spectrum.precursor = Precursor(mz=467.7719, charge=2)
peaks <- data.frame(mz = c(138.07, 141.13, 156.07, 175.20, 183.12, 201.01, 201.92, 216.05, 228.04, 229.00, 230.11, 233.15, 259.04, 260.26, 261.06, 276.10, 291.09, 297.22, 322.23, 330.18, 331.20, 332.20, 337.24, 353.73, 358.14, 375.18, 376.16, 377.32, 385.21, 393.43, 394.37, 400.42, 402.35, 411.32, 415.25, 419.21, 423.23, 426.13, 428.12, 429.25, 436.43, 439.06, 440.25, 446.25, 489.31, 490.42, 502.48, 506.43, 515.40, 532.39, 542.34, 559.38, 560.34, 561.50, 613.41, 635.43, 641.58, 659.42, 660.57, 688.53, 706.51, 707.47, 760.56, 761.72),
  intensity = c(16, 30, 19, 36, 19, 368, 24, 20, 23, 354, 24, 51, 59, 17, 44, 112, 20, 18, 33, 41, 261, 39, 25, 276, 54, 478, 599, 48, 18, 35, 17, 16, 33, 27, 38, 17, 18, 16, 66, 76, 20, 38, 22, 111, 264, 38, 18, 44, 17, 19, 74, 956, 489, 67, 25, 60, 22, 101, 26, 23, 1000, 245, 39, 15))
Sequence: DLFLAVTR
Confidence in the match: 99%
Molecular formula: C43H71N11O12 | Precursor error: +0.9 ppm | Intensity explained: 71% | Bonds covered: 6 of 7 | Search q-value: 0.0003 | Order not fixed by the main ion series: D1-L2
Labelled peaks: 706.51 y6 | 559.38 y5 | 376.16 b3 | 375.18 y3 | 201.01 a2 | 229.00 b2 | 353.73 y6 2+ | 489.31 b4 | 707.47 y6 iso1 | 276.10 y2 | 446.25 y4 | 659.42 b6 | 429.25 y4-NH3 | 377.32 b3 iso1 | 760.56 b7 | 490.42 b4 iso1 | 175.20 y1 | 660.57 b6 iso1 | 761.72 b7 iso1

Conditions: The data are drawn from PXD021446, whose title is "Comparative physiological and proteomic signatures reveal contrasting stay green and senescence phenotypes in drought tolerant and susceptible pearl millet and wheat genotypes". Species listed for the study: Triticum aestivum and [Pennisetum] glaucum subsp. monodii. Sample conditions: extract: total protein, SDS-PAGE pre-fractionated, in-gel tryptic digest. The proteins were cleaved with trypsin. Instrument used: LTQ Orbitrap Elite. Fragmentation used: CID. Fragments were measured at unit resolution, so match them within 0.5 m/z.